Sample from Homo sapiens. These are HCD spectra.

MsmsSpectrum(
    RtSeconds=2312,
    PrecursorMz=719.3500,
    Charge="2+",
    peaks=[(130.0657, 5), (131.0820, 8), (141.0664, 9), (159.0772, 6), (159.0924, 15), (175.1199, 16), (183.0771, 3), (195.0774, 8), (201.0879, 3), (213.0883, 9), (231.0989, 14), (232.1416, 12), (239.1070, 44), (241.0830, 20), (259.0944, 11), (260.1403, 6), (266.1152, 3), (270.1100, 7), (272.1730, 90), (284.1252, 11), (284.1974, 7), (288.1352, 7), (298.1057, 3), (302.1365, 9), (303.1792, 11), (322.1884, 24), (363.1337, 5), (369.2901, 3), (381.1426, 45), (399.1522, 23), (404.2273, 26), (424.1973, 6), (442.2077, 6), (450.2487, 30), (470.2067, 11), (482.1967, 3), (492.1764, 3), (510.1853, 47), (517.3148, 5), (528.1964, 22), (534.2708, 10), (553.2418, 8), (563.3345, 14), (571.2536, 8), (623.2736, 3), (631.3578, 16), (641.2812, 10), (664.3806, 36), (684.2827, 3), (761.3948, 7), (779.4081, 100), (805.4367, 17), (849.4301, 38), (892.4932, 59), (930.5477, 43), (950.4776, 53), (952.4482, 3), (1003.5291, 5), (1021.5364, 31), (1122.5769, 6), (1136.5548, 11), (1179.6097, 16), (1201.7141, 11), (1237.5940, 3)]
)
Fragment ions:
y(1): 175.12
y(2): 322.19
y(3): 450.25
y(4): 563.33
y(5): 664.38
y(6): 779.41
y(7): 892.49
y(8): 1021.54
y(9): 1122.58
y(10): 1179.61
b(2): 259.09
y(6)-H2O: 761.39
y(8)-H2O: 1003.53
b(2)-H2O: 241.08
b(3)-H2O: 298.11
b(4)-H2O: 399.15
b(5)-H2O: 528.20
b(6)-H2O: 641.28
a(2): 231.10
internal GT-CO: 131.08
internal GT-H2O: 141.07
internal GT: 159.08
Peptide call: EEGTEIDTLQFR
Certainty: 99%
PTMs: none; Precursor mass error: +4.9 ppm; Order taken from the database: none